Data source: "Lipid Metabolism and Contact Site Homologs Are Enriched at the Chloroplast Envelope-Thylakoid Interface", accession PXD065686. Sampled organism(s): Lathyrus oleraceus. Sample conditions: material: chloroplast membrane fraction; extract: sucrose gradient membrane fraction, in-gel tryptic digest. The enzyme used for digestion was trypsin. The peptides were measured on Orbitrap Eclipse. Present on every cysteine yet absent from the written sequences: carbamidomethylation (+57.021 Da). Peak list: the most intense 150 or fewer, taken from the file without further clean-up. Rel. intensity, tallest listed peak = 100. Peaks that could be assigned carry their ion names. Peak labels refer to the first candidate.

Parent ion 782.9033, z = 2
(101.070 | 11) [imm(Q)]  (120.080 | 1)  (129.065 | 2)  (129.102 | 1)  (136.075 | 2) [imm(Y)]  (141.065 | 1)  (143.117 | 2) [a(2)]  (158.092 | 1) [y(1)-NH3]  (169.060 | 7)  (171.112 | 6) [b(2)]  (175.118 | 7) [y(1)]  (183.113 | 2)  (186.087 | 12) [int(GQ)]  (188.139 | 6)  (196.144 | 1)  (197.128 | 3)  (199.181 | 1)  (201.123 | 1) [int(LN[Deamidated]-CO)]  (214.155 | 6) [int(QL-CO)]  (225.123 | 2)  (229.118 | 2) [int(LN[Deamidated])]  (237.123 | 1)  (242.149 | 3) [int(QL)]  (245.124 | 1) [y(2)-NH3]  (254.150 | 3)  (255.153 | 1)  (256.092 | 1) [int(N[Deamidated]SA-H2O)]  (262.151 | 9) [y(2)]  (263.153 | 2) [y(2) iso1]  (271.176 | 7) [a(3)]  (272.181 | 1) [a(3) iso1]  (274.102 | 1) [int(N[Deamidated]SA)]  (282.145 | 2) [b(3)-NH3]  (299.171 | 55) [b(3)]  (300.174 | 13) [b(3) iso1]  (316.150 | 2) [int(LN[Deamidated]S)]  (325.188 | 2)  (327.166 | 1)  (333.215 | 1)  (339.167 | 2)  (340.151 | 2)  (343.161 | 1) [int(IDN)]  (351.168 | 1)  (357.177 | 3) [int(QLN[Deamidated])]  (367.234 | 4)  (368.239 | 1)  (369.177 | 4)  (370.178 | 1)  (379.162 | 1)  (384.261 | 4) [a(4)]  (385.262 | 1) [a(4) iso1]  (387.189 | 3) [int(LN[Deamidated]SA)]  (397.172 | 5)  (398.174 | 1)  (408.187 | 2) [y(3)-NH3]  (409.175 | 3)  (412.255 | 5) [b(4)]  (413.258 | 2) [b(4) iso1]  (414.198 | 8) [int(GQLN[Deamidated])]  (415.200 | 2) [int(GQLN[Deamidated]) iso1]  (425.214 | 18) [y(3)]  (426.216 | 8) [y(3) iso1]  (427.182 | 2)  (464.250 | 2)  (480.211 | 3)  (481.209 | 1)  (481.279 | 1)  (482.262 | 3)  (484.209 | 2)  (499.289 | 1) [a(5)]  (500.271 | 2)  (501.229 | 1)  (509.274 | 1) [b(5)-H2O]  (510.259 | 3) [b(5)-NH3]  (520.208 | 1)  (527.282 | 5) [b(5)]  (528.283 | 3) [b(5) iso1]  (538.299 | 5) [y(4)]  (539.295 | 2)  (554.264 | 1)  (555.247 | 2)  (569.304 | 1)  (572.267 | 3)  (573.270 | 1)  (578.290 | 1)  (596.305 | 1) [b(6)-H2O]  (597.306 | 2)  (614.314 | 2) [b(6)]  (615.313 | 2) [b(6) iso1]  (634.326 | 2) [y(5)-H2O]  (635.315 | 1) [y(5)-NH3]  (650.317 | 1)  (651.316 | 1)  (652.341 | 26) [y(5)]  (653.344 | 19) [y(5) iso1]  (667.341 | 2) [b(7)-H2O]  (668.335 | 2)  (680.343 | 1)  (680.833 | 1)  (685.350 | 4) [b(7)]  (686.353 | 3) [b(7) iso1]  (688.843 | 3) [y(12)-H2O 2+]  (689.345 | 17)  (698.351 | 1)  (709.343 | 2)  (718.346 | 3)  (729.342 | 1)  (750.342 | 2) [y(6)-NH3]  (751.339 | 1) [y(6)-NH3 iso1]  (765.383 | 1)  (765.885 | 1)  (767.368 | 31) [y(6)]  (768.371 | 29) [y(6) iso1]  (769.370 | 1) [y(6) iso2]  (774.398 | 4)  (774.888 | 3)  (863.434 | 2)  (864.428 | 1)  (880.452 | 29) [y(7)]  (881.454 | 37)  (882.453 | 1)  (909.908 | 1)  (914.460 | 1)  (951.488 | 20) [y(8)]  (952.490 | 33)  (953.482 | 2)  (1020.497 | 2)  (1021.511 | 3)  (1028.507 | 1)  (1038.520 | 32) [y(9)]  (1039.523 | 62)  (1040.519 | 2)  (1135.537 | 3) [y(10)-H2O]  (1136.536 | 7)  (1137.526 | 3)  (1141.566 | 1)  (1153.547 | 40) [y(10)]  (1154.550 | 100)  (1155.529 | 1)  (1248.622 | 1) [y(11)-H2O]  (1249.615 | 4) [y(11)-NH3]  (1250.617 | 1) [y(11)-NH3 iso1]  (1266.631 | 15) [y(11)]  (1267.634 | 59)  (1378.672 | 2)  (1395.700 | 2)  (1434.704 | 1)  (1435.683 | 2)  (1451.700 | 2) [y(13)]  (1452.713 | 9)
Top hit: IGQLN[Deamidated]SAIDNIYSR, near certain, 99%
Chemical formula: C67H109N19O24 | Calculated monoisotopic mass: 1563.7893 Da | Share of listed intensity explained: 51% | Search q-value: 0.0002 | Taxon: Pisum sativum | Neutral mass: 1563.792 Da